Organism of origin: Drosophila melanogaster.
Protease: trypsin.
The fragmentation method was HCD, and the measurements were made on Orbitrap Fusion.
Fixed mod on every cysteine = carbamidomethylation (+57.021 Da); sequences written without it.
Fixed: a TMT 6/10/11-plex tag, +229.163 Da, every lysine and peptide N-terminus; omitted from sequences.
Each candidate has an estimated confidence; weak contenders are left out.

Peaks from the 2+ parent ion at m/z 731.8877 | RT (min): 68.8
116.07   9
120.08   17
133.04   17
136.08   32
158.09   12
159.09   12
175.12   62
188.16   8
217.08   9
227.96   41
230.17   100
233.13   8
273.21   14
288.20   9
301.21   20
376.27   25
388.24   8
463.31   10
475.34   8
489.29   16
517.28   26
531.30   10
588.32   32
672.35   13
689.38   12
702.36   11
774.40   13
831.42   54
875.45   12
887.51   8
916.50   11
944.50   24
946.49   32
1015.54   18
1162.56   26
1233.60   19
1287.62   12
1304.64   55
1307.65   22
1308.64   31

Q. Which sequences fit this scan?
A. ASEAWGIACLR (prob. 99%)

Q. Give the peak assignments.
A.
mz,ion
175.12,y_1
288.20,y_2
689.38,y_6
875.45,y_7
946.49,y_8
1162.56,y_10
301.21,b_1
388.24,b_2
517.28,b_3
588.32,b_4
774.40,b_5
831.42,b_6
944.50,b_7
1015.54,b_8
158.09,y_1-NH3
672.35,y_6-NH3
273.21,a_1
489.29,a_3
217.08,internal SE
133.04,imm(C(cam))
159.09,imm(W)
230.17,intact tag

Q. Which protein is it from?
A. SD03319p (Stoml2, Q8T3K9), residues 172 to 182.

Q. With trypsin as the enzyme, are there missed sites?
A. No.

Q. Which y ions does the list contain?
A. y1, y2, y6, y7, y8 and y10.

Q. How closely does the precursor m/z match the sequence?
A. Referenced to the computed m/z of 731.8873, the error is +0.5 ppm.